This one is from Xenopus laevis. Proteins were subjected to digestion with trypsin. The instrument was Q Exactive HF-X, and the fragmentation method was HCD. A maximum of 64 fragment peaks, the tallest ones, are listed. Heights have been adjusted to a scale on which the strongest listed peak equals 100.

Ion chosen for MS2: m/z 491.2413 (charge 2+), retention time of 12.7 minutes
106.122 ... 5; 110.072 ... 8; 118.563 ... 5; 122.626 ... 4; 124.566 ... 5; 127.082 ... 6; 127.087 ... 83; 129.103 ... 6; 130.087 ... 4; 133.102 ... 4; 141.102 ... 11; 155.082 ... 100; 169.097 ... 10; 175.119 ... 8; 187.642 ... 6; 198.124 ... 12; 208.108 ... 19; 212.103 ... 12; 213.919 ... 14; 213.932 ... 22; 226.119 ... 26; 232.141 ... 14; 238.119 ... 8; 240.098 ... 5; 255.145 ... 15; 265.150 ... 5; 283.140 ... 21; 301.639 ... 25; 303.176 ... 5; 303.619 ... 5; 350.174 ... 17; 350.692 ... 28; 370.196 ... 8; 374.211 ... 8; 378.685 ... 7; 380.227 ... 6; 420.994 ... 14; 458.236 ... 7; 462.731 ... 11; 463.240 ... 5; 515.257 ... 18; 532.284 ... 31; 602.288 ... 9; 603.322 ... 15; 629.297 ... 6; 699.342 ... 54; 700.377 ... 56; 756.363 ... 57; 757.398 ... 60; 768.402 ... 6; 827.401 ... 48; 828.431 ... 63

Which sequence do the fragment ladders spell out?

The neutral mass of the precursor (m/z 491.2413, 2+) is 980.468 Da.

The y ions, taken from the C-terminus, build up from water plus a proton (19.018):
y1 175.119: +156.101 = R
y2 232.141: +57.022 = G
y4 458.236: +226.095 = a gap (could be E + P, in either order)
y5 515.257: +57.021 = G
y6 602.288: +87.031 = S
y7 699.342: +97.054 = P
y8 756.363: +57.021 = G
y9 827.401: +71.038 = A
MH+ exceeds the last y ion by 154.07, corresponding to a gap (could be G + P, in either order)

Reading from the N-terminal end, the b series starts at a proton (1.007):
b2 155.082: +154.075 = a gap (could be G + P, in either order)
b3 226.119: +71.037 = A
b4 283.140: +57.021 = G

So far the sequence reads (154.075 Da)AGPSG(226.095 Da)GR, with masses in place of the unread parts.

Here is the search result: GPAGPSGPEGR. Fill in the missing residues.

GP weighs 154.074, for the gap of 154.075.
PE weighs 226.095, for the gap of 226.095.
Calculated mass 980.468 Da; observed 980.468 Da.

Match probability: 0.99
Fragment matches:
b2 155.08
a2 127.09
y8 756.36
y7 699.34
y9 827.40
b3 226.12
b4 283.14
b3-H2O 208.11
y5 515.26
y7^2 350.17
a4 255.15
y2 232.14
a3 198.12
int(PA-CO) 141.10
y10^2 462.73
int(PA) 169.10
y6 602.29
y1 175.12
y8^2 378.69
y4 458.24